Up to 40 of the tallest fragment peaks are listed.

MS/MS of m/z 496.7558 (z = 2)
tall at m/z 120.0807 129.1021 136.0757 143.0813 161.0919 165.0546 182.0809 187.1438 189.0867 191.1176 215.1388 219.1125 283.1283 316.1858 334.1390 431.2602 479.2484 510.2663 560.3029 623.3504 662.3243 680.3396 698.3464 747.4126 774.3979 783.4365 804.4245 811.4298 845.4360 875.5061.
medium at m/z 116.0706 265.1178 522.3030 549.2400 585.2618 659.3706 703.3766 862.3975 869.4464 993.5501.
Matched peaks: y4 = 431.2602; y5 = 560.3029; y6 = 659.3706; y7 = 774.3979; y8 = 845.4360; b2 = 219.1125; b3 = 334.1390; a2 = 191.1176; Imm-F = 120.0807
Interpretation: FADVEGKNL (confidence 0.99)
Mods: none; Monoisotopic mass: 991.4975 Da; Precursor error: -0.4 ppm; Bond coverage: 5 of 8; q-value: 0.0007; Protein match: tRNA (32-2'-O)-methyltransferase regulator THADA (THADA, Q6YHU6); Protein positions: 27-35; Residues the ladder does not order: G6-L9

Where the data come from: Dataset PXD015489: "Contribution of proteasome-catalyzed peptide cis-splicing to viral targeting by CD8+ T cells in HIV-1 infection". Organism of origin: Homo sapiens. Sample conditions: strain: C8166; material: T cell line cells; treatment: uninfected; extract: HLA class I-bound peptides (W6/32 immunoprecipitation). Sample preparation did not include digestion with a protease. Instrument = Orbitrap Fusion Lumos.